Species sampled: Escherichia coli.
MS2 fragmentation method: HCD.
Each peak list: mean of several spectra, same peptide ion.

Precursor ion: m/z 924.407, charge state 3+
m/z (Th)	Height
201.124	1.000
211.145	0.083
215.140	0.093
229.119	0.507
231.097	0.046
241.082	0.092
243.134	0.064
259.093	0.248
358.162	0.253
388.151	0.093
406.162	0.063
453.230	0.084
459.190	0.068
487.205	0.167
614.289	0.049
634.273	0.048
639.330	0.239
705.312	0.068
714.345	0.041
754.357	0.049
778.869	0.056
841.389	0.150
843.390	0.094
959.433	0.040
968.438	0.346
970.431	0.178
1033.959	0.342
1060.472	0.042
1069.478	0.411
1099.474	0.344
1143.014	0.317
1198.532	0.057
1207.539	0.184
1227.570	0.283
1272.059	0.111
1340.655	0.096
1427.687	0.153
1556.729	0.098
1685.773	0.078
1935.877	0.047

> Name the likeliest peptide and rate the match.
DLEEFAMSYEESLKEESDSVFMR - firm

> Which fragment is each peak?
a2 (201.12); b2 (229.12); y18²⁺ (1069.48); y16²⁺ (968.44); y9 (1099.47); y17²⁺ (1033.96); y19²⁺ (1143.01); y10 (1227.57); b3 (358.16); internal EE (259.09); y5 (639.33); y20²⁺ (1207.54); y8 (970.43); b4 (487.21); y12 (1427.69); y7 (841.39); y21²⁺ (1272.06); y13 (1556.73); y11 (1340.66); y14²⁺ (843.39); internal LE-CO (215.14); internal EEF-H2O (388.15); internal EE-H2O (241.08); y3 (453.23); y14 (1685.77); b6 (705.31); internal LE (243.13); internal EEF (406.16); y20-H2O²⁺ (1198.53); y13²⁺ (778.87); y6 (754.36); y10²⁺ (614.29); b5 (634.27); y16 (1935.88); internal EE-CO (231.10); y18-H2O²⁺ (1060.47); y12²⁺ (714.35); y16-H2O²⁺ (959.43)